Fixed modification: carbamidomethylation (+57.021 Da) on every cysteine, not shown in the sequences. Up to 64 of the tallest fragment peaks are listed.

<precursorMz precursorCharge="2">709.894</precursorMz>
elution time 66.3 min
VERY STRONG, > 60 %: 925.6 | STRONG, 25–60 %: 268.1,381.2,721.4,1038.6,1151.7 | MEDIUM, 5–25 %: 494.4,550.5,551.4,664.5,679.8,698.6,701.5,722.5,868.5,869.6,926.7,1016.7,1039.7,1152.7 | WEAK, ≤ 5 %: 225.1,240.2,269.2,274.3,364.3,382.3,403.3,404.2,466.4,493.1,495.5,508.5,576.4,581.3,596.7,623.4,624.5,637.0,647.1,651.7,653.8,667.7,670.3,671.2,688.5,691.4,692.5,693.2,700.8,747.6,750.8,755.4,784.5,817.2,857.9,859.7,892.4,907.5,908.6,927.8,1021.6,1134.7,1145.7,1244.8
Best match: [Delta:H(2)C(2)]-IQLIGFGNFEVR [85%]
Matched intensity: 84%; Backbone bonds with an ion: 10 of 11; Source protein: DNA-binding protein HU 1 (hbs, P08821); Protein positions: 42-53; Protein's organism: Bacillus subtilis; Precursor neutral mass: 1417.773 Da; Order not shown by the fragments: I1-Q2
Annotation:
- 274.3: y2
- 403.3: y3
- 550.5: y4
- 664.5: y5
- 721.4: y6
- 868.5: y7
- 925.6: y8
- 1038.6: y9
- 1151.7: y10
- 576.4: y10++
- 268.1: b2
- 381.2: b3
- 494.4: b4
- 551.4: b5
- 698.6: b6
- 869.6: b8
- 1016.7: b9
- 1145.7: b10
- 1244.8: b11
- 908.6: y8-NH3
- 1021.6: y9-NH3
- 240.2: a2
- 466.4: a4
- 382.3: b3 isotope
- 404.2: y3 isotope
- 495.5: b4 isotope
- 722.5: y6 isotope
- 926.7: y8 isotope
- 1039.7: y9 isotope
- 1152.7: y10 isotope

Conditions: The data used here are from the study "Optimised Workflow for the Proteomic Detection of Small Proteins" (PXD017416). The sample was prepared from Bacillus subtilis subsp. subtilis str. 168. The sample: strain: 168 trp+; material: cells (intracellular proteins); extract: Lys-C digest; method: LTQ Orbitrap Elite, CID. The technique used to fragment the peptides was CID. Fragments were measured at unit resolution, so match them within 0.5 m/z.